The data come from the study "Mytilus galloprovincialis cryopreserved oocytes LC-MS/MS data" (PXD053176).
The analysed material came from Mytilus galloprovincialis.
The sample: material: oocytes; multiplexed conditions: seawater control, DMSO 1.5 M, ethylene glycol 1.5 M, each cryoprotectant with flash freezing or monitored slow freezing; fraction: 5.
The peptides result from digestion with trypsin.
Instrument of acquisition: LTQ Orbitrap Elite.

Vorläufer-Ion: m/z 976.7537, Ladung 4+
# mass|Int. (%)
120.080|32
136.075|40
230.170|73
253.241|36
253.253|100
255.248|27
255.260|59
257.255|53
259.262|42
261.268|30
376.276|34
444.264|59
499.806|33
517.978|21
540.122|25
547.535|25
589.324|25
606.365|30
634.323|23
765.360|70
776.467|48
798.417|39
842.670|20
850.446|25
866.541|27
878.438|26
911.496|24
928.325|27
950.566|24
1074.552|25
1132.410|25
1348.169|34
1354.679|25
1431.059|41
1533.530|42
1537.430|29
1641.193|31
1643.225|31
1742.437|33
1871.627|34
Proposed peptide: (+229.16)-VDPAEGLYFFDNC(+57.02)YRPVPLEQQFIGITEK(+229.16) - 90%
Modified residues: a TMT 6/10/11-plex tag on the N-terminus, carbamidomethylation on C13 and a TMT 6/10/11-plex tag on K29 | Chemical formula: C175[13C]8H273N39[15N]2O51S | Calculated monoisotopic mass: 3902.9959 Da | Error: -2.6 ppm | Intensity explained: 28% | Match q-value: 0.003
Peak identities:
- 376.276: y1
- 606.365: y3
- 776.467: y5
- 444.264: b2
- 798.417: b6
- 911.496: b7
- 1074.552: b8
- 120.080: imm F
- 136.075: imm Y
- 230.170: tag ion